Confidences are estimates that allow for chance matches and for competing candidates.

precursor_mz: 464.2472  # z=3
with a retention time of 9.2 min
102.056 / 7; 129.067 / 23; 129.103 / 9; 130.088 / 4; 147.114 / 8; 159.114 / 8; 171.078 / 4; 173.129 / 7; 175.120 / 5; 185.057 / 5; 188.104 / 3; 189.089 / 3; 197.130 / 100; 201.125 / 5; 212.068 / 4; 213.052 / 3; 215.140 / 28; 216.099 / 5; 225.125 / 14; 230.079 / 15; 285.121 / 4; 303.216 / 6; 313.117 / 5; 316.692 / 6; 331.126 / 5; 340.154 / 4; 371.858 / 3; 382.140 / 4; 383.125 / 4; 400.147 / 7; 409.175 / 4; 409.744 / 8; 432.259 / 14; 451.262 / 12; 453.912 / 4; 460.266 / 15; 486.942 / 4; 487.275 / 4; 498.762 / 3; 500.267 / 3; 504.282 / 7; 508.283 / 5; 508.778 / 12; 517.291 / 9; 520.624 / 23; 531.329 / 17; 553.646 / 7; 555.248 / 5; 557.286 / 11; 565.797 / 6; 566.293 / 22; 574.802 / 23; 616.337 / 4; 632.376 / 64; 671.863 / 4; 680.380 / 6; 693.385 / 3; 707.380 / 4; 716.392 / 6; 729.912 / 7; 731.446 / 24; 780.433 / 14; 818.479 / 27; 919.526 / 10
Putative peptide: EIDNTSVTVERK
Conf.: 99%
Modified residues: none; Molecular formula: C57H99N17O23; Mass error: +7.0 ppm; Backbone bonds with an ion: 10 of 11; From protein: Electron transfer flavoprotein small subunit (DEACI_2541, A0A8S0WZA0); Species: Acididesulfobacillus acetoxydans; Observed mass: 1389.720 Da; Order not fixed by the main ion series: E1-I2
Peak labels: 102.056: a1, 129.103: y1-H2O, 130.088: y1-NH3, 147.114: y1, 171.078: int. TS-H2O, 173.129: int. VT-CO, 188.104: int. NT-CO, 189.089: int. TS, 201.125: int. VT, 215.140: a2, 216.099: int. NT, 225.125: b2-H2O, 230.079: int. DN, 303.216: y2, 313.117: int. DNT-H2O, 316.692: y5^2, 331.126: int. DNT, 340.154: b3-H2O, 409.744: y7^2, 432.259: y3, 451.262: y8-H2O^2, 460.266: y8^2, 508.283: y9-H2O^2, 508.778: y9-NH3^2, 517.291: y9^2, 531.329: y4, 555.248: b5-H2O, 565.797: y10-H2O^2, 566.293: y10-NH3^2, 574.802: y10^2, 632.376: y5, 731.446: y6, 818.479: y7, 919.526: y8

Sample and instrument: Species of origin: Acididesulfobacillus acetoxydans. Conditions of this sample: strain: DSM 29876; material: cells; medium: anoxic basal medium with glycerol and yeast extract; time: mid-exponential phase; treatment: sulfate as electron acceptor (20 mM sulfate). Digestion was done with trypsin. Data were collected with HCD fragmentation on Orbitrap Exploris 480.